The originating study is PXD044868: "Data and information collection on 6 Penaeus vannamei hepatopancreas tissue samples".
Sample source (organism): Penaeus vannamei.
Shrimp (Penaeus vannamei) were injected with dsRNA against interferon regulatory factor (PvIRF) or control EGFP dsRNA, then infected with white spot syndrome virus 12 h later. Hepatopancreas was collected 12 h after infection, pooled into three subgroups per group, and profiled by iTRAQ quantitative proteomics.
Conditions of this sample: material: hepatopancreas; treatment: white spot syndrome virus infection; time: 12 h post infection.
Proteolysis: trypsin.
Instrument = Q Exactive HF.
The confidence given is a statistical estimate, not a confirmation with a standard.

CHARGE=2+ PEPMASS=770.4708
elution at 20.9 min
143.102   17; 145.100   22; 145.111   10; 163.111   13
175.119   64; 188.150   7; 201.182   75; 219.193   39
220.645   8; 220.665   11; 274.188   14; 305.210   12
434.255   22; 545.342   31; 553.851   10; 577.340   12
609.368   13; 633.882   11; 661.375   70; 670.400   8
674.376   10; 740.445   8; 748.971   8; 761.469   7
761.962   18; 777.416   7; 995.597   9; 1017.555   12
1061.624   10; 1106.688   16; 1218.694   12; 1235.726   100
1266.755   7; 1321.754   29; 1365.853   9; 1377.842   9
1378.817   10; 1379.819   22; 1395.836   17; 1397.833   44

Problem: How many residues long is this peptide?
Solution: 8 residues long.

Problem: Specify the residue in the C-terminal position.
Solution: Arginine [R].

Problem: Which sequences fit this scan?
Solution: (+304.21)-EK(+304.21)ETGIVR
Confidence in the match: 98%

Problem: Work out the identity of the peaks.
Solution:
175.119: y1
274.188: y2
434.255: b1
545.342: y5
553.851: y7^2
577.340: b5^2
633.882: b6^2
761.469: prec-H2O^2
761.962: prec-NH3^2
995.597: b3
1106.688: y7
1266.755: b6

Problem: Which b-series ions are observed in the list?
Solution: b1, b3, b5 and b6.

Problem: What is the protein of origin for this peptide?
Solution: GDP-mannose 4,6-dehydratase (C7M84_015328, A0A3R7M410), residues 287 to 294.

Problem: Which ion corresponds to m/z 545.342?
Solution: m/z 545.342 is y5: the last 5 residues (TGIVR), charge 1+.

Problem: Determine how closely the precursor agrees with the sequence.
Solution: The calculated m/z is 770.4694, so the error is +1.9 ppm.